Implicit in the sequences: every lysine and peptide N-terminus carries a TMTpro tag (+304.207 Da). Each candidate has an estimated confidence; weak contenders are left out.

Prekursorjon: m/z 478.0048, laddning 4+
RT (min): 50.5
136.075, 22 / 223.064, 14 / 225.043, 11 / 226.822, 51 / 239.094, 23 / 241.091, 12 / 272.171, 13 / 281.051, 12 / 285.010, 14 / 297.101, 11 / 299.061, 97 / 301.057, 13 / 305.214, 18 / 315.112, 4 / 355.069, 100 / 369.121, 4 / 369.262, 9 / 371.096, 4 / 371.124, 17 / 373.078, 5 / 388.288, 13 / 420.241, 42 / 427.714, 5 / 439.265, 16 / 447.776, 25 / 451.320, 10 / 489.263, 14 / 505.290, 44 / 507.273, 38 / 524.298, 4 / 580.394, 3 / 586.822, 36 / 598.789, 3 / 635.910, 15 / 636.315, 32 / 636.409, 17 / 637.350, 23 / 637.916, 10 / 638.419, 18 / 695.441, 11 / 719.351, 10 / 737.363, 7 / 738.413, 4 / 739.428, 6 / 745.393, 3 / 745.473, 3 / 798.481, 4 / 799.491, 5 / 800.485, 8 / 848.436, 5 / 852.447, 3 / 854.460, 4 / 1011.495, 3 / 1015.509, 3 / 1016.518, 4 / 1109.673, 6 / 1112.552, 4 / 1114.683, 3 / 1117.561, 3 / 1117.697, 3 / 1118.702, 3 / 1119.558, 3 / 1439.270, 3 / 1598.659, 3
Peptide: DSETYDW(+3.99)KPR
Match probability: 0.90
Modifications: oxidation to kynurenine on W7; Chemical formula: C72[13C]14H131N17[15N]4O27; Calculated monoisotopic mass: 1907.9874 Da; Error: +1.4 ppm; Source protein: ABC-type Dipeptide transport protein, periplasmic (dppA, Q6MQU9); Taxon: Bdellovibrio bacteriovorus; Order taken from the database: W7-K8, P9-R10
Marked peaks:
| m/z | ion |
|---|---|
| 136.075 | Imm-Y |
| 272.171 | y(2) |
| 305.214 | tag ion |
| 420.241 | b(1) |
| 439.265 | y(4)-17^2 |
| 447.776 | y(4)^2 |
| 489.263 | b(2)-18 |
| 505.290 | y(5)^2 |
| 507.273 | b(2) |
| 586.822 | y(6)^2 |
| 636.315 | b(3) |
| 637.350 | y(7)^2 |
| 719.351 | b(4)-18 |
| 737.363 | b(4) |
| 738.413 | int(DW(+3.99)K) |

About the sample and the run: Peptides were produced with trypsin as the protease. The instrument was Orbitrap Fusion Lumos.